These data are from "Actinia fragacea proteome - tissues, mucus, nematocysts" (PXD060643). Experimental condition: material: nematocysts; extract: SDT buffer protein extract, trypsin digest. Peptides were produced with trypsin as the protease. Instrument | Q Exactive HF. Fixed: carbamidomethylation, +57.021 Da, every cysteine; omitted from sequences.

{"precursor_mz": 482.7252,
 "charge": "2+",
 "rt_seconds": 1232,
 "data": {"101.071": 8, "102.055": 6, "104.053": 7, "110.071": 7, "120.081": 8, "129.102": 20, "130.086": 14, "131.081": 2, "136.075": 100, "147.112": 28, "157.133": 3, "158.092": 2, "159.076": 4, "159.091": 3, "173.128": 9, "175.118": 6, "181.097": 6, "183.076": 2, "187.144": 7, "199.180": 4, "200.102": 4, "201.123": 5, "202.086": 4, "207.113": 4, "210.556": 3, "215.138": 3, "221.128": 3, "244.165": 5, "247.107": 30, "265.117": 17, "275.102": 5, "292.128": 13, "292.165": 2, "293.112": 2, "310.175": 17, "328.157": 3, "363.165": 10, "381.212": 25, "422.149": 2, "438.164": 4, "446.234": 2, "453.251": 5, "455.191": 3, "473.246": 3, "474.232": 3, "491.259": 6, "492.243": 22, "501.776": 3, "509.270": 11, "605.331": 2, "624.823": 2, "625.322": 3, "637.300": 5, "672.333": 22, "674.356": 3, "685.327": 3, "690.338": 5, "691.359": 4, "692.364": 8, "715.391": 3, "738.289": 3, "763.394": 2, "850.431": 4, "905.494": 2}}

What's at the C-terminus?
Lysine, symbol K.

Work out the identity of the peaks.
101.07 imm(Q), 102.06 a1+, 129.10 y1-H2O+, 130.09 y1-NH3+, 136.08 imm(Y), 147.11 y1+, 200.10 internal QA, 265.12 a2+, 275.10 b2-H2O+, 292.13 internal YQ, 292.17 y2-H2O+, 293.11 b2+, 310.18 y2+, 328.16 y5-NH3++, 363.17 internal YQA, 381.21 y3+, 438.16 b3-H2O+, 455.19 internal YYQ, 491.26 y4-H2O+, 492.24 y4-NH3+, 509.27 y4+, 672.33 y5+

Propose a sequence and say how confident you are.
EYYQAYK
ID confidence: 0.99

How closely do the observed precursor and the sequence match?
theoretical_mz=482.7242; error=+2.1 ppm.